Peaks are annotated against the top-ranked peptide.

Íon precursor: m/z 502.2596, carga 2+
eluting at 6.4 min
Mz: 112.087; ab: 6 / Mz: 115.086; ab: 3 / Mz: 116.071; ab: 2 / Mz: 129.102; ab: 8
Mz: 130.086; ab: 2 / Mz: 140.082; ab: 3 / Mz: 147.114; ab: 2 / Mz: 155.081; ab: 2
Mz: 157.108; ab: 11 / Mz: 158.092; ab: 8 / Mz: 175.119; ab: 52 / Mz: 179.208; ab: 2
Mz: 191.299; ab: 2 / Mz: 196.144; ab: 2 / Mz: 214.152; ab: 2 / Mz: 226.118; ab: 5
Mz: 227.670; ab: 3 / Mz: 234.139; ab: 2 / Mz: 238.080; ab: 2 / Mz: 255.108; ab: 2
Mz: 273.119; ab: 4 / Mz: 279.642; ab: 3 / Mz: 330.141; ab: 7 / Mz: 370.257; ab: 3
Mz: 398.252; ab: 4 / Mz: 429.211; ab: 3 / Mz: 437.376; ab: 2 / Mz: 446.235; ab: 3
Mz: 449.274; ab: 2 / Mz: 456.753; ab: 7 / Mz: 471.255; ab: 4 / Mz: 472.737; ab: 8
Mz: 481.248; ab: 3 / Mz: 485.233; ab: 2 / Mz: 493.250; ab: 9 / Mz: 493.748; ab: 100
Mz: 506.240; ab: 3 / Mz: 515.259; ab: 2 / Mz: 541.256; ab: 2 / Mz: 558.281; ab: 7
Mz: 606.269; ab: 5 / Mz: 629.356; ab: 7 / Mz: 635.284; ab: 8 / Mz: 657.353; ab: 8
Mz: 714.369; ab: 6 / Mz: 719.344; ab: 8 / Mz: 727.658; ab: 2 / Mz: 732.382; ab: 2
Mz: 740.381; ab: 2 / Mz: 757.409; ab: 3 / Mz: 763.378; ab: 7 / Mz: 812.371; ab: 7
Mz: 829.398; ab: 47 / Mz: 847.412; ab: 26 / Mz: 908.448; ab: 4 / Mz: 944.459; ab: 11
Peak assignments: 175.119 = y1 +R | 446.235 = y4 +VGD | 606.269 = y5 +C[Carbamidomethyl] | 719.344 = y6 +I | 847.412 = y7 +Q | 398.252 = b3 +RQI | 558.281 = b4 +C[Carbamidomethyl] | 279.642 = b4++ | 657.353 = b5 +V | 714.369 = b6 +G | 829.398 = b7 +D | 157.108 = y1-H2O | 158.092 = y1-NH3 | 273.119 = y2-NH3 | 330.141 = y3-NH3 | 429.211 = y4-NH3 | 541.256 = b4-NH3 | 812.371 = b7-NH3 | 370.257 = a3 | 629.356 = a5 | 493.250 = prec-H2O++ | 493.748 = prec-NH3++ | 112.087 = imm. R-NH3
Interpretation: RQIC[Carbamidomethyl]VGDR (99%)
Modifications: carbamidomethylation on C4 | Molecular formula: C39H70N16O13S | Monoisotopic mass: 1002.5029 Da | Bond coverage: 7 of 7 | Measured neutral mass: 1002.505 Da

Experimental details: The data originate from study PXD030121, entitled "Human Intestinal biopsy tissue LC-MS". Source species: Homo sapiens. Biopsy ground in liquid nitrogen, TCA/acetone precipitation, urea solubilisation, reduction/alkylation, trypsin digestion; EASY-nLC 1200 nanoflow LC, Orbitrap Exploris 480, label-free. Sample conditions: material: colon biopsy tissue; clinical group: severe ulcerative colitis; treatment: none (no infliximab history). Digestion enzyme: trypsin. Data were collected with HCD fragmentation on Orbitrap Exploris 480.